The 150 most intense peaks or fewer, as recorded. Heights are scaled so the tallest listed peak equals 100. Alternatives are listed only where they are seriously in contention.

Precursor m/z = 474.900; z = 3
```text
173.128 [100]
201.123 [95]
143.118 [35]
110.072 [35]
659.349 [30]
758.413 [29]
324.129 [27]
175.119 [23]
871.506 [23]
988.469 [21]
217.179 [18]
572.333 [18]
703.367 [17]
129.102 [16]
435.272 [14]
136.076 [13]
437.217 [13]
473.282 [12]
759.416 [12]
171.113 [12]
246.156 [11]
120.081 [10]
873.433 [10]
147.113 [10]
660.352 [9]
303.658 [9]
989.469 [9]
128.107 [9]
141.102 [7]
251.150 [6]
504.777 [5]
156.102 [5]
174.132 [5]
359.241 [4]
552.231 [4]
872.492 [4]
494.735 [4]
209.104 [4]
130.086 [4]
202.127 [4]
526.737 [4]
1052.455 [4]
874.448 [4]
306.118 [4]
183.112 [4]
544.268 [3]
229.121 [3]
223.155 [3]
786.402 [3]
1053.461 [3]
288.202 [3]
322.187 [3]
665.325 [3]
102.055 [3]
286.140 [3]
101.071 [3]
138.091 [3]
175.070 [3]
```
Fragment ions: 173.128 is a2 | 201.123 is b2 | 143.118 is int. AV-CO | 110.072 is H immonium | 175.119 is y1 | 988.469 is y8-CH4SO | 572.333 is y4 | 703.367 is y5 | 435.272 is y3 | 171.113 is int. AV | 120.081 is F immonium | 873.433 is y7-CH4SO | 989.469 is y8-CH4SO 13C | 174.132 is a2 13C | 494.735 is y8-CH4SO++ | 202.127 is b2 13C | 526.737 is y8++ | 1052.455 is y8 | 183.112 is b2-H2O | 786.402 is y6-CH4SO | 1053.461 is y8 13C | 288.202 is y2 | 286.140 is int. AVD
Plausible peptides: {"SIAVDSM(ox)MHFIR": "highly likely, 95%"}
PTMs: oxidation on M7
Bond coverage: 7 of 11
From protein: Trk system potassium uptake protein TrkA (trkA, A0AAX1K2F9)
Protein positions: 348-359
Species: Streptococcus mutans
Order taken from the database: S1-I2, A3-V4, D5-M7

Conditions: Species: Streptococcus mutans serotype C. The sample: material: cytoplasmic membrane; medium: Terleckyj defined medium; genotype: wild type. Cleaved with trypsin. Spectra were acquired on Q Exactive HF.